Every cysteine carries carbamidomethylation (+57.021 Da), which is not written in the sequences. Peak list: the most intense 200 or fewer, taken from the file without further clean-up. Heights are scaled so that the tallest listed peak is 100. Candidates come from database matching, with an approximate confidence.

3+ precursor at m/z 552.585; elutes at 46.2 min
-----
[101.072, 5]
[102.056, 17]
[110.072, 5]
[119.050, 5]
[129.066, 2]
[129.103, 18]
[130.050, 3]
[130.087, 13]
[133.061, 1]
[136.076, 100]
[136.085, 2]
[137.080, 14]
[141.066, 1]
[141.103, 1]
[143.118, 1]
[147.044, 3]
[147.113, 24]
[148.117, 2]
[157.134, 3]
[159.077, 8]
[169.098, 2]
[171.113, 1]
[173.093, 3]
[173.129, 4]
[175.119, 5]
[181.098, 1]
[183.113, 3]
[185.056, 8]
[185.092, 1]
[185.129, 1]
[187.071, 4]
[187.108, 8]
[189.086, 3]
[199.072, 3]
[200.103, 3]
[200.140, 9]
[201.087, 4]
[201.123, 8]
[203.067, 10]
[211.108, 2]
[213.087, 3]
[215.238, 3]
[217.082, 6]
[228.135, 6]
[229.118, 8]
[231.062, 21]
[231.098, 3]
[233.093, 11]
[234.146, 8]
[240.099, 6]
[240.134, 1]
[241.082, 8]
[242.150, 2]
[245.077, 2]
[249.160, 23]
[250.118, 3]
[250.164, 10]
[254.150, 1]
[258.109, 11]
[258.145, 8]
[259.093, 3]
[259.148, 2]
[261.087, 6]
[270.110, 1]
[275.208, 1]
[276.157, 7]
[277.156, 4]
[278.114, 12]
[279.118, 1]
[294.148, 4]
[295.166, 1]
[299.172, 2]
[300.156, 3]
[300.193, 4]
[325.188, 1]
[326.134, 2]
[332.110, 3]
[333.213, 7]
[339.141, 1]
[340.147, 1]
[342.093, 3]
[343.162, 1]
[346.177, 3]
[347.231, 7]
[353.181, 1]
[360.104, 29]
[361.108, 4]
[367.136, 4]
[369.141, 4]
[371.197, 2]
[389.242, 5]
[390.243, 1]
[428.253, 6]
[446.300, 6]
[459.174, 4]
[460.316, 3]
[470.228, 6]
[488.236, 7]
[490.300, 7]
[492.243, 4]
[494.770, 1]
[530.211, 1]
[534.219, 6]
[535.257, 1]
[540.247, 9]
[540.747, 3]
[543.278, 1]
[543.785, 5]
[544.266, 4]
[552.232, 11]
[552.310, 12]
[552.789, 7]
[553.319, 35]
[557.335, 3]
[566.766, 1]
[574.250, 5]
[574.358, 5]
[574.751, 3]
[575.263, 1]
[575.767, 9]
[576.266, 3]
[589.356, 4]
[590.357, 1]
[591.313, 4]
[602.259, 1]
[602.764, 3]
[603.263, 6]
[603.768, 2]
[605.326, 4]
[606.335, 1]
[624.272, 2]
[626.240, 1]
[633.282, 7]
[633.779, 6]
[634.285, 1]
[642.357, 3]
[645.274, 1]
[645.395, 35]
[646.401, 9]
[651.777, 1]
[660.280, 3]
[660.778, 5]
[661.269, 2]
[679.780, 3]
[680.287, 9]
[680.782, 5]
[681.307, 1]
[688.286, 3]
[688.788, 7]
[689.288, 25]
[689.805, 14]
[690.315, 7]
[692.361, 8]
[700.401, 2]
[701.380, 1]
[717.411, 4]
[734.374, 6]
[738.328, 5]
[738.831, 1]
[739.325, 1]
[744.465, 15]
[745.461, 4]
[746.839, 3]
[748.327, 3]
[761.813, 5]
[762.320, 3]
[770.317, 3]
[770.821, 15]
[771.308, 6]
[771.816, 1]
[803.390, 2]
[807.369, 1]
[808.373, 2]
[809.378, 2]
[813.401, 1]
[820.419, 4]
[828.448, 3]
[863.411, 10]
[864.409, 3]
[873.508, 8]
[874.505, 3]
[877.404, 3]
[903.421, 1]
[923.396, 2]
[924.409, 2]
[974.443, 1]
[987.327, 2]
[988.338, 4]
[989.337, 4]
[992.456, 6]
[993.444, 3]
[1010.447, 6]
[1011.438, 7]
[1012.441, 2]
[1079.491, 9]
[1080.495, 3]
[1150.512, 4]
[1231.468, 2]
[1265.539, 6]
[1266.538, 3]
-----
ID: YNLDASEEEDTNKK, probability 0.99
Molecular formula: C68H106N18O30
Theoretical neutral mass: 1654.7322 Da
Intensity explained: 29%
Backbone bonds with an ion: 12 of 13
Protein's organism: Gallus gallus
Order not fixed by the main ion series: T11-N12
Peak identities: 102.06 imm. E; 129.10 y1-H2O; 130.09 y1-NH3; 136.08 imm. Y; 137.08 imm. Y iso1; 147.11 y1; 148.12 y1 iso1; 250.12 a2; 261.09 b2-NH3; 275.21 y2; 278.11 b2; 279.12 b2 iso1; 300.16 LDA internal; 343.16 NLD internal; 490.30 y4; 540.25 y9^2; 540.75 y9^2 iso1; 566.77 y10-H2O^2; 575.77 y10^2; 576.27 y10^2 iso1; 605.33 y5; 606.34 y5 iso1; 624.27 y11-H2O^2; 633.28 y11^2; 633.78 y11^2 iso1; 634.29 y11^2 iso2; 681.31 y12-NH3^2; 734.37 y6; 738.33 y13-NH3^2; 738.83 y13-NH3^2 iso1; 746.84 y13^2; 863.41 y7; 864.41 y7 iso1; 974.44 y8-H2O; 992.46 y8; 1079.49 y9; 1080.50 y9 iso1; 1150.51 y10; 1265.54 y11; 1266.54 y11 iso1
Probable co-eluting peptide: GDIQTVESTR (2+, m/z 553.28): 175.12 y1; 492.24 y4; 591.31 y5; 692.36 y6; 820.42 y7

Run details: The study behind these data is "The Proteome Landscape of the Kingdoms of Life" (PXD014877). Sample details: organism: Gallus gallus; fraction: high-pH fraction 7. Digestion protease: trypsin. Spectra from Q Exactive, fragmentation method HCD.